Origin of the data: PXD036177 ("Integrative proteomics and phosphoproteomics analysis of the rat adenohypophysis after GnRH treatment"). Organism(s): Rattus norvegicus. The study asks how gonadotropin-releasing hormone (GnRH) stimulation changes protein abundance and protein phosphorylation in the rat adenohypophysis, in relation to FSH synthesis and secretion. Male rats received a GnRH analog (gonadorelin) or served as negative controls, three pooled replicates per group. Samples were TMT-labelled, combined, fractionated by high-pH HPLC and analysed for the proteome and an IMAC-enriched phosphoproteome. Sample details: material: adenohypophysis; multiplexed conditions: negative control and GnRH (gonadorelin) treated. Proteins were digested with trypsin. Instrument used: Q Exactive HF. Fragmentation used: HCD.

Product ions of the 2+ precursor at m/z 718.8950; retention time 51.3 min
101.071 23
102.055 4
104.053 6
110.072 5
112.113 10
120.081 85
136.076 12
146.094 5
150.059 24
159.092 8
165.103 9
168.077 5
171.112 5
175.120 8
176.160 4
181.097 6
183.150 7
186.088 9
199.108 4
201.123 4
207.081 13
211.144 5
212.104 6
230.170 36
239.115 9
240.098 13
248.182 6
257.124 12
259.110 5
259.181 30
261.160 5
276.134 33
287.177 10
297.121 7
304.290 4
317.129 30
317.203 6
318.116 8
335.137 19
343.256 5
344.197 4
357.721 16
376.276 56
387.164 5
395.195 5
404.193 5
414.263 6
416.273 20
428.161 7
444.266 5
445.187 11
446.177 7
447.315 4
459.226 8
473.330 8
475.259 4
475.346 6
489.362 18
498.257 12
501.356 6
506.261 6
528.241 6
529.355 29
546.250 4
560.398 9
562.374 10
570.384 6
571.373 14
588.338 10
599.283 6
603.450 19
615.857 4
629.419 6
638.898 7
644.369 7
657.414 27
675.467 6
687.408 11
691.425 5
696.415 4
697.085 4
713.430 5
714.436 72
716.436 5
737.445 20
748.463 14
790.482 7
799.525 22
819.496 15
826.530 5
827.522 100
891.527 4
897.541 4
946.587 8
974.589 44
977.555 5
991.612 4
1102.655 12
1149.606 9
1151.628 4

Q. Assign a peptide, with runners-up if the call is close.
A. (+229.16)-SVIQGLFQQGM (99%)

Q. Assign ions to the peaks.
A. 827.522 -> b6, 120.081 -> imm(F), 714.436 -> b5, 974.589 -> b7, 230.170 -> tag ion, 317.129 -> y3-18, 529.355 -> b3, 657.414 -> b4, 150.059 -> y1, 101.071 -> imm(Q), 799.525 -> a6, 416.273 -> b2, 335.137 -> y3, 207.081 -> y2, 1102.655 -> b8, 445.187 -> y4-18, 318.116 -> y3-17, 317.203 -> b1, 104.053 -> imm(M), 501.356 -> a3, 629.419 -> a4, 404.193 -> int FQQ

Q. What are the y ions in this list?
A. y1, y2 and y3.

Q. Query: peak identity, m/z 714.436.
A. At m/z 714.436 the ion is b5, which denotes the first 5 residues (SVIQG), charge 1+.